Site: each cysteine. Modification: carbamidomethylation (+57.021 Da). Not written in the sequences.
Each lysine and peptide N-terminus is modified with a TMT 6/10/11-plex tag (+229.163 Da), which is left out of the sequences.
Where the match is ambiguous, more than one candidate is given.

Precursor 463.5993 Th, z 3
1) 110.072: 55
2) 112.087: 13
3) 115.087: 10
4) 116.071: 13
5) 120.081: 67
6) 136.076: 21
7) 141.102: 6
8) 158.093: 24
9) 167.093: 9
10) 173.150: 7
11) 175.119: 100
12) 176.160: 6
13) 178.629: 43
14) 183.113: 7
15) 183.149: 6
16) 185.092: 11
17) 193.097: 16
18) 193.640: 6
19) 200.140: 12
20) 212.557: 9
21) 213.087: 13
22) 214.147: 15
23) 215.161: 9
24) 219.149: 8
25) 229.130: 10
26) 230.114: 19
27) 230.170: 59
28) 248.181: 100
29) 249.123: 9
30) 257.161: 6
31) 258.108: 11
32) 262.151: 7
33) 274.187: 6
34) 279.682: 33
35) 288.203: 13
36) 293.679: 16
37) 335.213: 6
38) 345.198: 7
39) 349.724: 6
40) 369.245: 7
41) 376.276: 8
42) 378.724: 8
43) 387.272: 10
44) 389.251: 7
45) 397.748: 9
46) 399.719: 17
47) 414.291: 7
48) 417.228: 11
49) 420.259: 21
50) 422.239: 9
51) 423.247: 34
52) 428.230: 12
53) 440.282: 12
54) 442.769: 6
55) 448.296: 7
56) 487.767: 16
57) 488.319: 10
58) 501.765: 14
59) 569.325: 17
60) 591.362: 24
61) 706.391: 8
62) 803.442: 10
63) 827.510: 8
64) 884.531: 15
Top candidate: RAEPDGFLVR, high
Formula: C59[13C]4H102N17[15N]O17
Monoisotopic mass: 1387.7775 Da
Share of listed intensity explained: 38%
Bond coverage: 8 of 9
Protein: Probable proteinase (Synpcc7942_1622, Q31MR7)
Location: 613-622
Protein's organism: Synechococcus elongatus
Explained peaks:
- y1, 175.119
- y2, 274.187
- y3, 387.272
- y5, 591.362
- y6, 706.391
- y7, 803.442
- b1^2, 193.640
- b3^2, 293.679
- b5^2, 399.719
- b6^2, 428.230
- b7^2, 501.765
- y1-NH3, 158.093
- y2-NH3, 257.161
- b2-NH3, 440.282
- b3-NH3, 569.325
- R-NH3 immonium, 112.087
- F immonium, 120.081
- cleaved tag, 230.170

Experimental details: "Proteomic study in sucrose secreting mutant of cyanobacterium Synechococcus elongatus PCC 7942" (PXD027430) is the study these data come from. The sample derives from Synechococcus elongatus PCC 7942 = FACHB-805. Conditions of this sample: strain: PCC 7942. Proteins were cut into peptides with trypsin. Recorded on Q Exactive HF.